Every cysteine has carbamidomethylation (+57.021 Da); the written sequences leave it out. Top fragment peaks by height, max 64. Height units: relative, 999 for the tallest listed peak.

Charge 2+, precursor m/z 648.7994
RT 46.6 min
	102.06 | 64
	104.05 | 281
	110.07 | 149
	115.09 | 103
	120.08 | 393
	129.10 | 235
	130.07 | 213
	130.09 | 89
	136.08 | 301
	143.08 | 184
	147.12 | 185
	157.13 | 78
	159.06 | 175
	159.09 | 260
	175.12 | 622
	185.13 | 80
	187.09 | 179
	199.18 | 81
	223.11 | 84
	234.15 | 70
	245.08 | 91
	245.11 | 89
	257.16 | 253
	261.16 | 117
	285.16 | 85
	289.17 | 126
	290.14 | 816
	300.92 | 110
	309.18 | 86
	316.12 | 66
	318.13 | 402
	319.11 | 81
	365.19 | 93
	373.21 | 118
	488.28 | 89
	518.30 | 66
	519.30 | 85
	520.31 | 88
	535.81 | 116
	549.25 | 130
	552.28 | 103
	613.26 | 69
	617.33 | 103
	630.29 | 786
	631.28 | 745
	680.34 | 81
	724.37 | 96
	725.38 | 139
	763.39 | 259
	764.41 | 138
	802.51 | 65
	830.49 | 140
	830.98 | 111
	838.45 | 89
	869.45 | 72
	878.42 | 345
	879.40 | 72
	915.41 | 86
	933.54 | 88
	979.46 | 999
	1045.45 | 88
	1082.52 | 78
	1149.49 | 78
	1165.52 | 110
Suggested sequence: MWTDITMENR
P(correct): 99%
Chemical formula: C54H85N15O18S2
Calculated mass: 1295.5638 Da
Bond coverage: 6 of 9
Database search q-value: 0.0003
Order not fixed by the main ion series: M1-W2, I5-T6, M7-E8
Annotation:
102.06,immonium E
104.05,immonium M
159.09,immonium W
175.12,y1
289.17,y2
290.14,a2
318.13,b2
549.25,y4
763.39,y6
878.42,y7
979.46,y8

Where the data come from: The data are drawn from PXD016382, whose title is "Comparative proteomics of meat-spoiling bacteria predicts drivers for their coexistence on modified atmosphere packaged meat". The sample: material: bacterial cells; medium: meat simulation medium; time: exponential growth phase. Digestion of the proteins employed trypsin. Acquisition details: instrument Q Exactive HF-X, fragmentation HCD.